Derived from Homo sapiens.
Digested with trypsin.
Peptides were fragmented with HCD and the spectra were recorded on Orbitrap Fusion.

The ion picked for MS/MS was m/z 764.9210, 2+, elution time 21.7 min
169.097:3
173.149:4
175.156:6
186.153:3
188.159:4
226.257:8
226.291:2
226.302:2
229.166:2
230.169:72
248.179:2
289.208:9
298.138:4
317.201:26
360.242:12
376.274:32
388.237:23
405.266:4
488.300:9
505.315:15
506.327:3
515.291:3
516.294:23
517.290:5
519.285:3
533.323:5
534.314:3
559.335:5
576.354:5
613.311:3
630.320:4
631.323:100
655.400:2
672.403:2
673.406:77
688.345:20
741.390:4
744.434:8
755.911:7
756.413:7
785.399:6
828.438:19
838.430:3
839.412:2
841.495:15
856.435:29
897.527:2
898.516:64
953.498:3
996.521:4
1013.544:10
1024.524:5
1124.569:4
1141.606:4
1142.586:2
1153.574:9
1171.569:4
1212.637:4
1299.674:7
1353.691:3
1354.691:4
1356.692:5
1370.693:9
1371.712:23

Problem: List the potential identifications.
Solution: [+229.1629]-SAQDGPAPAEK[+229.1629], probability 0.99

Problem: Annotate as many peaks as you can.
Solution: 631.323 (b4), 673.406 (y4), 230.169 (cleaved tag), 898.516 (y7), 376.274 (y1), 856.435 (b7), 317.201 (b1), 388.237 (b2), 516.294 (b3), 688.345 (b5), 828.438 (a7), 841.495 (y6), 505.315 (y2), 360.242 (a2), 1013.544 (y8), 289.208 (a1), 1153.574 (b10), 488.300 (a3), 756.413 (p-NH3(2+)), 755.911 (p-H2O(2+)), 785.399 (b6), 1024.524 (b9), 576.354 (y3), 298.138 (internal-PAE), 996.521 (y8-NH3), 1141.606 (y9), 1212.637 (y10), 1124.569 (y9-NH3), 169.097 (internal-PA), 613.311 (b4-H2O), 838.430 (b7-H2O), 839.412 (b7-NH3), 655.400 (y4-H2O)